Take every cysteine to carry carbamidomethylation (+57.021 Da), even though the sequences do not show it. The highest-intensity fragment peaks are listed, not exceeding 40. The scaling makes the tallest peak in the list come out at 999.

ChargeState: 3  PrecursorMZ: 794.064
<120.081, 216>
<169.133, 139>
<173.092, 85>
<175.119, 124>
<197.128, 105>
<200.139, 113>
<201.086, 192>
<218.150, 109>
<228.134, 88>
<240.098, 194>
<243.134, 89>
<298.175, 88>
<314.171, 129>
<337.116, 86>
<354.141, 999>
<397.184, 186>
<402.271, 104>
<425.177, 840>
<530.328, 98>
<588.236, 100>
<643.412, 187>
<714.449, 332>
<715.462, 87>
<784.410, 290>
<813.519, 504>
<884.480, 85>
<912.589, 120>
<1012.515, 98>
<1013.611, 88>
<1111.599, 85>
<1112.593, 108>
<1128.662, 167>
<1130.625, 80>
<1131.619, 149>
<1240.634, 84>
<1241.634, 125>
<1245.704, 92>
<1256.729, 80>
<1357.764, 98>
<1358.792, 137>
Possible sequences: {"[Gln->pyro-Glu]-QQNAYGGFSSTQDTVVALQALAK": "99%"}
Mods: cyclisation to pyroglutamate on the N-terminus | Formula: C104H162N28O36 | Monoisotopic mass: 2379.1707 Da | Intensity explained: 64% | Bonds covered: 14 of 22 | Protein: Alpha-2-macroglobulin like 1 (A2ML1, F1MB32) | Residues: 1232-1254 | Protein's organism: Bos taurus | Observed mass: 2379.170 Da | Residues whose order the peaks leave open: Q1-Q2, G6-S10, D13-T14, A20-L21, A22-K23
Explained peaks:
<120.081, 216> = immonium F
<169.133, 139> = unknown
<173.092, 85> = unknown
<175.119, 124> = unknown
<197.128, 105> = unknown
<200.139, 113> = y2-H2O
<201.086, 192> = unknown
<218.150, 109> = y2
<228.134, 88> = unknown
<240.098, 194> = b2
<243.134, 89> = unknown
<298.175, 88> = unknown
<314.171, 129> = unknown
<337.116, 86> = b3-NH3
<354.141, 999> = b3
<397.184, 186> = a4
<402.271, 104> = y4
<425.177, 840> = b4
<530.328, 98> = y5
<588.236, 100> = b5
<643.412, 187> = y6
<714.449, 332> = y7
<715.462, 87> = unknown
<784.410, 290> = unknown
<813.519, 504> = y8
<884.480, 85> = unknown
<912.589, 120> = y9
<1012.515, 98> = unknown
<1013.611, 88> = unknown
<1111.599, 85> = unknown
<1112.593, 108> = unknown
<1128.662, 167> = y11
<1130.625, 80> = unknown
<1131.619, 149> = unknown
<1240.634, 84> = unknown
<1241.634, 125> = unknown
<1245.704, 92> = unknown
<1256.729, 80> = y12
<1357.764, 98> = y13
<1358.792, 137> = unknown

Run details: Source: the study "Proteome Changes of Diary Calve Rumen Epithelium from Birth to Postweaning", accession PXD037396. The sample was prepared from Bos taurus. Conditions of this sample: strain: Holstein; material: rumen epithelium. Digestion: trypsin. MS instrument: Q Exactive HF | fragmentation: HCD.